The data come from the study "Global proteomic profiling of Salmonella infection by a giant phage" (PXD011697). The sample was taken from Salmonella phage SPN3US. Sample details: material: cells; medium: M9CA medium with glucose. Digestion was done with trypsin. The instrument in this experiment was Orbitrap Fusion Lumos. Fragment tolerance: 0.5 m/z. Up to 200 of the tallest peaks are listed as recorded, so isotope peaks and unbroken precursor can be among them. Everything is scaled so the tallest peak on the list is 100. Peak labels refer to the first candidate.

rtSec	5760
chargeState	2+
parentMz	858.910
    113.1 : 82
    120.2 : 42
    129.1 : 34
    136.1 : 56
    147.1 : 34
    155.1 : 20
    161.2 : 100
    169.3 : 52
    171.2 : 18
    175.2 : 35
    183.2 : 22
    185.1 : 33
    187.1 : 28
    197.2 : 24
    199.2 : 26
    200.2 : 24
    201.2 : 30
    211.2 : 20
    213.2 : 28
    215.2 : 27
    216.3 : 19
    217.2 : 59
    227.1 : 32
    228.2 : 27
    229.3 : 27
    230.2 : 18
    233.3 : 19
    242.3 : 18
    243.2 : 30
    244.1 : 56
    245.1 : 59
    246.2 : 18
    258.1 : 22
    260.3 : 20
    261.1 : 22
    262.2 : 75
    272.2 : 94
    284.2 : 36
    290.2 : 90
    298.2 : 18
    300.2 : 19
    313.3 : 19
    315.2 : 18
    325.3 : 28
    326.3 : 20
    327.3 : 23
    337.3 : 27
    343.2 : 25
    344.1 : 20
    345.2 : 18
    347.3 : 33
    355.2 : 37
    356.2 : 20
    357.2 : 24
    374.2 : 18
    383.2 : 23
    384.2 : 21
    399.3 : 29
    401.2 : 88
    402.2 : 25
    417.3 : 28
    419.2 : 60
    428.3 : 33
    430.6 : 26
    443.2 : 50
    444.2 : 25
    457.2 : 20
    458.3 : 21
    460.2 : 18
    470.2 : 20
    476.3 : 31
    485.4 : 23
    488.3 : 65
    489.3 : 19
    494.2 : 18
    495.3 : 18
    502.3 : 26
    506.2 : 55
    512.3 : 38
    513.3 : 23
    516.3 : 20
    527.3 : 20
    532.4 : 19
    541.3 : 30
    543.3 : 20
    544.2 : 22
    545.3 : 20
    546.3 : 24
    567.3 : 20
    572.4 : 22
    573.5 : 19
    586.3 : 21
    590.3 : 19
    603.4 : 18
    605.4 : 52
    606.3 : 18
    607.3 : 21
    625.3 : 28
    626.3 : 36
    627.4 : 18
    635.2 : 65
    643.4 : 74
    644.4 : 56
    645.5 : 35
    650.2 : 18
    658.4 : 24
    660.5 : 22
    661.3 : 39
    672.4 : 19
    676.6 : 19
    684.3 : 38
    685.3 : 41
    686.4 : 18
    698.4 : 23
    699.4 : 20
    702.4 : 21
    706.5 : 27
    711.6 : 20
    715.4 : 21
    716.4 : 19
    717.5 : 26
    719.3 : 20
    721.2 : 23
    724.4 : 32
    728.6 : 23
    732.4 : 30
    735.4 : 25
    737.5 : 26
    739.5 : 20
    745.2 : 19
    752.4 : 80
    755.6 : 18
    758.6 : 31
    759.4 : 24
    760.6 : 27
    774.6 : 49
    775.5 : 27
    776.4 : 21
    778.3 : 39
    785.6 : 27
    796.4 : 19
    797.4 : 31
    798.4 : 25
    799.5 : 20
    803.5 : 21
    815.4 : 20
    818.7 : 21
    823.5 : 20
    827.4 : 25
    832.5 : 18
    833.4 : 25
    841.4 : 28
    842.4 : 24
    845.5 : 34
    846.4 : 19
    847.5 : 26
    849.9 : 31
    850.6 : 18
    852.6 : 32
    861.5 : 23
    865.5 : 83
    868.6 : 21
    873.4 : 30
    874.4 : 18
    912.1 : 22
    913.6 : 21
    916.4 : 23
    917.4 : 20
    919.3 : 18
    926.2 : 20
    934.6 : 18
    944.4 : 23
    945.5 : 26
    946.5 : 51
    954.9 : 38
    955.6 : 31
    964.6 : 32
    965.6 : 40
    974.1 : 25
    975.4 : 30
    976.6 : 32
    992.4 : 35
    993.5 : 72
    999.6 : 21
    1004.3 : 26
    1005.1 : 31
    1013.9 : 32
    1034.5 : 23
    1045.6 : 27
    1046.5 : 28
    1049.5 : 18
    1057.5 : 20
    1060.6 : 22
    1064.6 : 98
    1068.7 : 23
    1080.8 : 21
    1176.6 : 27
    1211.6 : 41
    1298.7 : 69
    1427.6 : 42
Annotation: 147.1 y1 +K, 260.3 y2 +L, 347.3 y3 +S, 476.3 y4 +E, 605.4 y5 +E, 752.4 y6 +F, 865.5 y7 +L, 993.5 y8 +Q, 1064.6 y9 +A, 1211.6 y10 +F, 1298.7 y11 +S, 290.2 b2 +(cam)-MT, 419.2 b3 +E, 506.2 b4 +S, 724.4 b6 +FA, 129.1 y1-H2O, 243.2 y2-NH3, 458.3 y4-H2O, 735.4 y6-NH3, 847.5 y7-H2O, 272.2 b2-H2O, 401.2 b3-H2O, 161.2 a1, 262.2 a2, 625.3 a5, 849.9 prec-H2O²⁺, 120.2 F immonium, 402.2 b3-H2O isotope, 606.3 y5 isotope
Proposed peptide: (cam)-MTESFAQLFEESLK
Probability correct: 70%
Competing matches: something unlisted, probability 30%
Measured neutral mass: 1715.805 Da